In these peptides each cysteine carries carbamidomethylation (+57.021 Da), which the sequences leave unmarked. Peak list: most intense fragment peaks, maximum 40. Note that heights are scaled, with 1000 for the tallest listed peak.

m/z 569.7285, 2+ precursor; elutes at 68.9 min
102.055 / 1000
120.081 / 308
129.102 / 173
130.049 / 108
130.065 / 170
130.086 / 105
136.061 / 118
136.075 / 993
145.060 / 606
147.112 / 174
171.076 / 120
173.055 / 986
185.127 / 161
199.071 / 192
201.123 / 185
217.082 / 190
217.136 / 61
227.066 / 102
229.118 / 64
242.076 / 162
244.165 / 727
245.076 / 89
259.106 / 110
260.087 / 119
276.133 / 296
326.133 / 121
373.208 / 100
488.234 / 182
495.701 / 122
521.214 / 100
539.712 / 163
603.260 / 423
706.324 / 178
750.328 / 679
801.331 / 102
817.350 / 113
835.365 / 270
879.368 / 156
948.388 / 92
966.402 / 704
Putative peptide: [+43.0058]-ESEFDDEPK
Posterior probability: 0.99
Alternative assignments: n/a
Calculated mass: 1137.4462 Da
Precursor error: -3.3 ppm
From protein: Thyroid hormone receptor-associated protein 3 (THRAP3, Q9Y2W1)
Residues: 443-451
Taxon: Homo sapiens
Precursor neutral mass: 1137.442 Da
Residues the ladder does not order: none
What each peak is:
102.055 / 1000 imm. E
120.081 / 308 imm. F
129.102 / 173 y1-H2O
130.049 / 108 ?
130.065 / 170 ?
130.086 / 105 y1-NH3
136.061 / 118 ?
136.075 / 993 ?
145.060 / 606 a1
147.112 / 174 y1
171.076 / 120 ?
173.055 / 986 b1
185.127 / 161 ?
199.071 / 192 internal-SE-H2O
201.123 / 185 ?
217.082 / 190 internal-SE
217.136 / 61 ?
227.066 / 102 internal-DE-H2O
229.118 / 64 ?
242.076 / 162 b2-H2O
244.165 / 727 y2
245.076 / 89 internal-DE
259.106 / 110 ?
260.087 / 119 b2
276.133 / 296 ?
326.133 / 121 ?
373.208 / 100 y3
488.234 / 182 y4
495.701 / 122 ?
521.214 / 100 ?
539.712 / 163 ?
603.260 / 423 y5
706.324 / 178 ?
750.328 / 679 y6
801.331 / 102 ?
817.350 / 113 ?
835.365 / 270 ?
879.368 / 156 y7
948.388 / 92 y8-H2O
966.402 / 704 y8

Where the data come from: The sample material stems from Homo sapiens. The sample: material: cells; strain: 143B.TK- and its rho0 derivative (mixed); method: SILAC labelling, Q Exactive; silac mix: rho0 cells versus parental 143B.TK- cells; fraction: pH 3. Digestion: trypsin. The fragments were produced by HCD.